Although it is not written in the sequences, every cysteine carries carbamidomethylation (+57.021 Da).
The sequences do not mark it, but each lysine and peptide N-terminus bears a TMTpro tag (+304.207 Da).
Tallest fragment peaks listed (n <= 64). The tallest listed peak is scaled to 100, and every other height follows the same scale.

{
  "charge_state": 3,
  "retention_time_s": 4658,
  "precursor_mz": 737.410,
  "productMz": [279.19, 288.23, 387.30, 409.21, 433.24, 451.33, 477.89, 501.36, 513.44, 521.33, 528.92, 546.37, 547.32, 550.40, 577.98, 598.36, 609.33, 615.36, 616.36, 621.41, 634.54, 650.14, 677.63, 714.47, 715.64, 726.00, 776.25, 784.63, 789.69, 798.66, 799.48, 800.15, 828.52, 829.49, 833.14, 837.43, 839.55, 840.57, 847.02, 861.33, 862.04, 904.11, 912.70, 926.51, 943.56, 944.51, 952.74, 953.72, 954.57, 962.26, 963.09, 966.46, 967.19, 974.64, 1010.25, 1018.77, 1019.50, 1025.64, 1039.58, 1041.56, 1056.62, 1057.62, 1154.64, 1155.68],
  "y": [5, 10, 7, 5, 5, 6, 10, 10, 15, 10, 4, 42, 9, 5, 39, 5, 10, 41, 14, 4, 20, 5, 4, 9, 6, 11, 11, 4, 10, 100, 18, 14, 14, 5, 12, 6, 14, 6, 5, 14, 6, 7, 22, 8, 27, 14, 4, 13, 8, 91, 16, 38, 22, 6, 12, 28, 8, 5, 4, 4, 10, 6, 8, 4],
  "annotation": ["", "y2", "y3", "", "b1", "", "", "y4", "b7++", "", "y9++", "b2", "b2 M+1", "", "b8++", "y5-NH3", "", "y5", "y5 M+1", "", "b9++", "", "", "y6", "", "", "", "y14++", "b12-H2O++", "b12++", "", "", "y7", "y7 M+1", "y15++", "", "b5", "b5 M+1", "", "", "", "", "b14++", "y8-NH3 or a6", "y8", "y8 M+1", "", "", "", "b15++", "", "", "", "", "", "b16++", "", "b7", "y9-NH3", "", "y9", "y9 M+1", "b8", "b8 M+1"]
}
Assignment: QLPPVDAELDNVNNVLR
Estimated probability: 99%
Mods: only the fixed ones; Chemical formula: C90[13C]7H161N25[15N]2O31; Matched intensity: 68%; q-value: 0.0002; Observed mass: 2209.208 Da; Residues the ladder does not order: P4-V5, D6-A7

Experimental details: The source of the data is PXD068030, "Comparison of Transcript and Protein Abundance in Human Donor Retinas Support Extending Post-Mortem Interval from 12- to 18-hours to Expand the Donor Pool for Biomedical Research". In terms of species, the sample is from Homo sapiens. Sample details: material: retina (macular punch inferior to fovea); mixed in multiplex: post-mortem interval 12 h and 18 h, 7 donors; fraction: high pH fraction 21% acetonitrile. The digest was prepared with trypsin. Data were collected with CID fragmentation on Orbitrap Eclipse. Low-resolution MS/MS; allow 0.5 m/z on fragment masses.